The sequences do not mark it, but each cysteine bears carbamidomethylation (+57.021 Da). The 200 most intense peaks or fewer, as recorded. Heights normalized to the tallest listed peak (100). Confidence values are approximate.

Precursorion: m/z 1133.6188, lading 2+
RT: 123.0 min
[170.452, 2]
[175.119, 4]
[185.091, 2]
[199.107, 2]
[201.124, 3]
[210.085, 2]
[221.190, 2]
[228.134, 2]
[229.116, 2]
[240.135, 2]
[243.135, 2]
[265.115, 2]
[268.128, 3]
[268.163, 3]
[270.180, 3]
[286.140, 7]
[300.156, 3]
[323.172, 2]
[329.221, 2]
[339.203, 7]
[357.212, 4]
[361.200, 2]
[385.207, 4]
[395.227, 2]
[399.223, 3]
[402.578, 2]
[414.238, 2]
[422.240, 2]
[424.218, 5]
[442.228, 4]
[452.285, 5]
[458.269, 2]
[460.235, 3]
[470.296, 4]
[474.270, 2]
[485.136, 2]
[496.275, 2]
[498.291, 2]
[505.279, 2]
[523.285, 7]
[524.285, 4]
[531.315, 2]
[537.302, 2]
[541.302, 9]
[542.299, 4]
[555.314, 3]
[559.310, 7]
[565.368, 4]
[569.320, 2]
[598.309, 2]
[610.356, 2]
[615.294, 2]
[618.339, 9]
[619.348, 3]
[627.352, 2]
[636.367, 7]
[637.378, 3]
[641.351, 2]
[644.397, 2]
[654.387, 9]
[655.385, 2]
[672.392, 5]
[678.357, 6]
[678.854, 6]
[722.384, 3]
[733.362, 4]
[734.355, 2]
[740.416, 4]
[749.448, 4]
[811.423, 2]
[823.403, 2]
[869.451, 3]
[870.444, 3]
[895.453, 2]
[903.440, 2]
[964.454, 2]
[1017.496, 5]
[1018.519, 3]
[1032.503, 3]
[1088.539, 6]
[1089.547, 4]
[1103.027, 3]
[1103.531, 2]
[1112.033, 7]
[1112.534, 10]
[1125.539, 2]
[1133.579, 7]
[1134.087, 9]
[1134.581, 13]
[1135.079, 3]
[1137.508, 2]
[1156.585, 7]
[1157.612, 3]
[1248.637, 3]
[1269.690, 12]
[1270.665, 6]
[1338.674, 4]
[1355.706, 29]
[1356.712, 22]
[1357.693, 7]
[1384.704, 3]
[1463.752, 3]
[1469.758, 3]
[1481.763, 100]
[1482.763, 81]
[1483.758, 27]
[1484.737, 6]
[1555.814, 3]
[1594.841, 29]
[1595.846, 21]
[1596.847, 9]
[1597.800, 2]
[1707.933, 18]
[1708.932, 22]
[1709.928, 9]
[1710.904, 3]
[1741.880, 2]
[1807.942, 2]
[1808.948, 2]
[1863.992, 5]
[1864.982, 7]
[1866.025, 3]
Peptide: TTTVGVIIPDISSIFYAELAR, probability 99%
Modifications: none
Calculated mass: 2265.2256 Da
Error: -1.1 ppm
Explained intensity: 56%
Bonds covered: 12 of 20
Species: Bacillus atrophaeus
Precursor neutral mass: 2265.223 Da
Identified fragments: 175.119 y1; 722.384 y6; 869.451 y7; 1156.585 y10; 1269.690 y11; 1384.704 y12; 1481.763 y13; 1594.841 y14; 1863.992 y17; 460.235 b5; 559.310 b6; 672.392 b7; 1707.933 b16; 1463.752 y13-H2O; 185.091 b2-H2O; 286.140 b3-H2O; 385.207 b4-H2O; 442.228 b5-H2O; 541.302 b6-H2O; 654.387 b7-H2O; 531.315 a6; 644.397 a7; 201.124 TV internal; 229.116 DI internal; 243.135 EL internal; 270.180 GVI internal; 357.212 TVGV internal; 655.385 b7-H2O M+1; 1482.763 y13 M+1; 1483.758 y13 M+2; 1595.846 y14 M+1; 1596.847 y14 M+2; 1708.932 b16 M+1; 1709.928 b16 M+2; 1864.982 y17 M+1

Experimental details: Species sampled: Bacillus atrophaeus ATCC 9372. Sample details: strain: ATCC 9372; material: spores; extract: SDS-PAGE single band, trypsin digest. Peptides were produced with trypsin as the protease. Instrument | Q Exactive HF.